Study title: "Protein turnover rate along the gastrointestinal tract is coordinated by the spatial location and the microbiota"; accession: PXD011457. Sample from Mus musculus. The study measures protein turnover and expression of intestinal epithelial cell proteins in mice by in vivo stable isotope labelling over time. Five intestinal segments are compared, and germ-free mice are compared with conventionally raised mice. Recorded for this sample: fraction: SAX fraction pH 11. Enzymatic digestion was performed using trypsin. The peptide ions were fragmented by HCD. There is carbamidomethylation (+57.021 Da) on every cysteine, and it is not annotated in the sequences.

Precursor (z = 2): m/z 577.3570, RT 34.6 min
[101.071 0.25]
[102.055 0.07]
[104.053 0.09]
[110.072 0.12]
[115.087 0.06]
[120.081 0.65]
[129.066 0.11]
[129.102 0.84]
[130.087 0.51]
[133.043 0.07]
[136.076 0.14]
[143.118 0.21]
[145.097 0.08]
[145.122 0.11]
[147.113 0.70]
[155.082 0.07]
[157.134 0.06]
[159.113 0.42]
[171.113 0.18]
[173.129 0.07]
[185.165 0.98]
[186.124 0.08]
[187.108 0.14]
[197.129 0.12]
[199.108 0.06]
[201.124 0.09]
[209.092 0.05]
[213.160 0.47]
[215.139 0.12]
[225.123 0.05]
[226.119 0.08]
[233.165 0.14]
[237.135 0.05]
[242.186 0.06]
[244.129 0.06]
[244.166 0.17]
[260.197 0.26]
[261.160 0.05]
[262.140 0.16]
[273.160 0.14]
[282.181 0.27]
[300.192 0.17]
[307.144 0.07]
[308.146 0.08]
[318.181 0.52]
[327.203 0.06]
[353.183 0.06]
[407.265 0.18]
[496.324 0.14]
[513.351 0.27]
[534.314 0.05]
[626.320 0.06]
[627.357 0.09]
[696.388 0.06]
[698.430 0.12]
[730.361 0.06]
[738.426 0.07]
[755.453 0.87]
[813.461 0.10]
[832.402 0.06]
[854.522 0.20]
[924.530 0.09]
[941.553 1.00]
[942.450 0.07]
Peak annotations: 101.071 imm. Q, 129.102 y1-H2O, 130.087 y1-NH3, 147.113 y1, 159.113 internal VS-CO, 185.165 a2, 187.108 internal VS, 213.160 b2, 226.119 internal QP, 242.186 y2-H2O, 244.129 internal SVG, 260.197 y2, 282.181 b3-H2O, 300.192 b3, 496.324 y4-NH3, 513.351 y4, 698.430 y6, 755.453 y7, 854.522 y8, 924.530 y9-NH3, 941.553 y9
Assignment: LVSVGGQPRIK
How sure: 99%
Formula: C51H92N16O14 | Precursor mass error: +1.3 ppm | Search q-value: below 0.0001 | Protein: Nicotinate phosphoribosyltransferase (Naprt, Q8CC86) | Organism: Mus musculus | Precursor neutral mass: 1152.699 Da